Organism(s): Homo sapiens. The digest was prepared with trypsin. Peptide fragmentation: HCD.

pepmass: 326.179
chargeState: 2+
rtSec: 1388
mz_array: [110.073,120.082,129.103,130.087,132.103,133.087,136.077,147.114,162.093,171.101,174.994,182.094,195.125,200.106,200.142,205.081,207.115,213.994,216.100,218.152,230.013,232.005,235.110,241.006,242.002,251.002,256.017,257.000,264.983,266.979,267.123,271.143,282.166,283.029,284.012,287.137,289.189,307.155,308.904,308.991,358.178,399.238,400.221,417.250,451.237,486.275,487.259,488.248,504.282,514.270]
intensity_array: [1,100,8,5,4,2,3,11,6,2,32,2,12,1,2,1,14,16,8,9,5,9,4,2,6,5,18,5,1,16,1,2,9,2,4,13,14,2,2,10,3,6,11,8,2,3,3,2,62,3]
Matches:
  FSQAAK - firm, 99%
Modifications: none | Elemental formula: C29H46N8O9 | Monoisotopic mass: 650.3388 Da | Intensity explained: 61% | Bonds covered: 5 of 5 | Source protein: Dynactin subunit 2 (DCTN2, Q13561) | Protein positions: 218-223
Fragment ions:
120.082	imm. F
129.103	y1-H2O
130.087	y1-NH3
147.114	y1
200.106	int(QA)
200.142	y2-H2O
207.115	a2
216.100	int(SQ)
218.152	y2
235.110	b2
271.143	int(QAA)
287.137	int(SQA)
289.189	y3
358.178	int(SQAA)
399.238	y4-H2O
400.221	y4-NH3
417.250	y4
486.275	y5-H2O
487.259	y5-NH3
504.282	y5